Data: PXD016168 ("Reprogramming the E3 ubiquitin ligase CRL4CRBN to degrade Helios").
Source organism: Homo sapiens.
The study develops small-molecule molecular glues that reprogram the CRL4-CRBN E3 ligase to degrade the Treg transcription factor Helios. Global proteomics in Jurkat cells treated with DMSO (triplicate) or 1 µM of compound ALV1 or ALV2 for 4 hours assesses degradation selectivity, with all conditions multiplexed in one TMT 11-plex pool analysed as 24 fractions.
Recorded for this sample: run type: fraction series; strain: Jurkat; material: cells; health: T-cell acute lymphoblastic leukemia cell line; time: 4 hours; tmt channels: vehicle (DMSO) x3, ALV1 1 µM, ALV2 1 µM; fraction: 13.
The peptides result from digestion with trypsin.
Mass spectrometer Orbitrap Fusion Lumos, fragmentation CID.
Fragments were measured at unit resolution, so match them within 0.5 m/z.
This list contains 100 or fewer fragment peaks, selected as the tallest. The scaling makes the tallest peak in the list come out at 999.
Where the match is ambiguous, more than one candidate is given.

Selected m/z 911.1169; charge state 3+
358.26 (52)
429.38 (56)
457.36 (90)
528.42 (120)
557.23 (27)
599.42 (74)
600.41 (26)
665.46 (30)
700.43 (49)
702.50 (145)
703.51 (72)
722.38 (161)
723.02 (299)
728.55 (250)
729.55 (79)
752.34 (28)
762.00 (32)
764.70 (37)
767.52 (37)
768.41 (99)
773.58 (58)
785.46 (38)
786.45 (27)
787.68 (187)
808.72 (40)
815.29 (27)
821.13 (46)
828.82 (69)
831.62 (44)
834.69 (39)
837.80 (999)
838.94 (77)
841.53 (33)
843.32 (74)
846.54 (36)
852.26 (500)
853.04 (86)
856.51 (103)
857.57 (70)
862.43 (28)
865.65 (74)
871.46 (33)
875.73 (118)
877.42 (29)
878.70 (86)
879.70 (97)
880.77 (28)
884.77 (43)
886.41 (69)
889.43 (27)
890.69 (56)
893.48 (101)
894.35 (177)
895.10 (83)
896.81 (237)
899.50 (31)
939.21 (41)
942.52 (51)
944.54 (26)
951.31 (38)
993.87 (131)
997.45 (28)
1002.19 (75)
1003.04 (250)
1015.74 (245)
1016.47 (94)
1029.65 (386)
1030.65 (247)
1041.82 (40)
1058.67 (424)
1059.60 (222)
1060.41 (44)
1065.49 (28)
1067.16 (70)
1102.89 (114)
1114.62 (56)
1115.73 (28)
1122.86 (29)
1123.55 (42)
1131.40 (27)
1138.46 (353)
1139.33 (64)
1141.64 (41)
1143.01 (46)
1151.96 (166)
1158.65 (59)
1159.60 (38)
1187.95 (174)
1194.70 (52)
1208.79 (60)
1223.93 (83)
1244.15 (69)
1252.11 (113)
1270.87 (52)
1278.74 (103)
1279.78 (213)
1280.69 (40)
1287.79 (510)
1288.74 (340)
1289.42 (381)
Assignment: [TMT6plex]-GAVAAEGASDTEREEPTESQGLAAR
Confidence in the match: 99%
PTMs: a TMT 6/10/11-plex tag on the N-terminus | Chemical formula: C108[13C]4H184N33[15N]O45 | Mass error: +1.1 ppm | Intensity explained: 52% | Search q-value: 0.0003 | Protein's organism: Homo sapiens | Observed mass: 2730.329 Da
Ions assigned: 358.26 is b2 | 429.38 is a3 | 457.36 is b3 | 528.42 is b4 | 599.42 is b5 | 600.41 is b5 isotope | 702.50 is y7 | 703.51 is y7 isotope | 722.38 is y13²⁺ | 728.55 is b6 | 729.55 is b6 isotope | 767.52 is b7-H2O | 785.46 is b7 | 787.68 is b14²⁺ | 831.62 is y8 | 837.80 is y15²⁺ | 852.26 is b15²⁺ | 856.51 is b8 | 857.57 is b8 isotope | 895.10 is y16²⁺ | 1015.74 is b18²⁺ | 1029.65 is y10 | 1058.67 is b10 | 1059.60 is b10 isotope | 1067.16 is y20²⁺ | 1102.89 is y21²⁺ | 1138.46 is y22²⁺ | 1151.96 is b21²⁺ | 1158.65 is y11 | 1187.95 is y23²⁺ | 1287.79 is y12